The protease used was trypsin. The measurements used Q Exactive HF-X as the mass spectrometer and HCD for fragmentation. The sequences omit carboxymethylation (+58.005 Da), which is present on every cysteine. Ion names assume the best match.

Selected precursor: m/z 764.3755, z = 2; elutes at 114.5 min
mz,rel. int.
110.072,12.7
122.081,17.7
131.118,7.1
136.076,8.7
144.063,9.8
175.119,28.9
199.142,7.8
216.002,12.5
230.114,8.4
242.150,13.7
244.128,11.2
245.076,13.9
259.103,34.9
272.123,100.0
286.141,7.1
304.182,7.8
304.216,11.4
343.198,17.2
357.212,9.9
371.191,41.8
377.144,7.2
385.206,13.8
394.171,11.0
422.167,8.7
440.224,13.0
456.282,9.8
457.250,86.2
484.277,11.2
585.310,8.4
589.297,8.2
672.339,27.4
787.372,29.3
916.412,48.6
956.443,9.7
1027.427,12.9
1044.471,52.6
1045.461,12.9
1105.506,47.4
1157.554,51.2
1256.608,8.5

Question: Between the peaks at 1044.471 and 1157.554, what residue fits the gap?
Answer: gap=113.083; residue=leucine or isoleucine (L/I); residue mass=113.084

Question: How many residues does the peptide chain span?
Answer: 14 amino acid residues.

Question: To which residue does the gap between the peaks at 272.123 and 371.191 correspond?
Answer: Observed 99.068, residue mass 99.068, matched to valine (V).

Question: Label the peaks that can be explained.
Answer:
175.119	y1
457.250	y4
585.310	y5
672.339	y6
787.372	y7
916.412	y8
1044.471	y9
1157.554	y10
1256.608	y11
272.123	b3
371.191	b4
484.277	b5
440.224	y4-NH3
244.128	a3
343.198	a4
456.282	a5
199.142	int VV
242.150	int LQ
245.076	int ED

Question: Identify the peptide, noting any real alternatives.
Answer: GDVVLQEDSQPGQR
Certainty: almost certain

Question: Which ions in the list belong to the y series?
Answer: y1, y4, y5, y6, y7, y8, y9, y10 and y11.

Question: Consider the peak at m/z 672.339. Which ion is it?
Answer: It is y6 at m/z 672.339: the last 6 residues (SQPGQR), charge 1+.

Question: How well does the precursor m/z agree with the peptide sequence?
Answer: The theoretical m/z is 764.3735, which gives an error of +2.6 ppm.